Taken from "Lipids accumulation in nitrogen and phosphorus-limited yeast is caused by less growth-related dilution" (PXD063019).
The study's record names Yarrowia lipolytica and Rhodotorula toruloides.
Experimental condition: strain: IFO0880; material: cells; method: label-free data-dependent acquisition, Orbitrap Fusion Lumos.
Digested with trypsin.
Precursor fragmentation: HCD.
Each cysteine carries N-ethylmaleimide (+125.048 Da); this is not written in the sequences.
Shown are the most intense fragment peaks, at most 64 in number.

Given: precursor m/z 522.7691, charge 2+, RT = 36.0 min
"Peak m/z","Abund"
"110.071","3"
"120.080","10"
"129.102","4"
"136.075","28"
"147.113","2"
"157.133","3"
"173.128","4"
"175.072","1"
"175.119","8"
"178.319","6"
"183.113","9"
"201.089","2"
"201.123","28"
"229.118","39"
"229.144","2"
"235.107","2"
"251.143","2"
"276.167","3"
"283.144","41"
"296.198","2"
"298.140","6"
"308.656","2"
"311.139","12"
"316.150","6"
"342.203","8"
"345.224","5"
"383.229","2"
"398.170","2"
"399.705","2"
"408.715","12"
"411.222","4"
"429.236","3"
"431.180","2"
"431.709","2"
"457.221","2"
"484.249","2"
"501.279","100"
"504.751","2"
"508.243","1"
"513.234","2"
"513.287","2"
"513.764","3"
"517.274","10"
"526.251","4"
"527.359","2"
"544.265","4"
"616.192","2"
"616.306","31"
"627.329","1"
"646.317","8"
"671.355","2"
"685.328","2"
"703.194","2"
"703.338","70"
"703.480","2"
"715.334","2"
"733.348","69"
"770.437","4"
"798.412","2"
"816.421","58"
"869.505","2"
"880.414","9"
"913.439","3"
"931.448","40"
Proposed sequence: LDLSDPQTR (99%)
PTMs: none; Formula: C43H73N13O17; Calculated monoisotopic mass: 1043.5247 Da; Matched intensity: 63%; Cleavages seen: 7 of 8; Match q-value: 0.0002; Residues whose order the peaks leave open: P6-Q7
Peak identities:
175.119 → y(1)
201.123 → a(2)
229.118 → b(2)
251.143 → y(4)²⁺
276.167 → y(2)
298.140 → int(DLS-H2O)
308.656 → y(5)²⁺
316.150 → int(DLS)
342.203 → b(3)
399.705 → y(7)-H2O²⁺
408.715 → y(7)²⁺
411.222 → b(4)-H2O
429.236 → b(4)
431.180 → int(DLSD)
457.221 → y(8)-H2O²⁺
484.249 → y(4)-NH3
501.279 → y(4)
513.764 → precursor-H2O²⁺
526.251 → b(5)-H2O
544.265 → b(5)
616.306 → y(5)
685.328 → y(6)-H2O
703.338 → y(6)
798.412 → y(7)-H2O
816.421 → y(7)
913.439 → y(8)-H2O
931.448 → y(8)
Probably mixed in: YFSEGDAVR/2 at m/z 522.24, with b(2) 311.139, y(3) 345.224, b(3) 398.170, y(5) 517.274, y(6) 646.317, y(7) 733.348, y(8) 880.414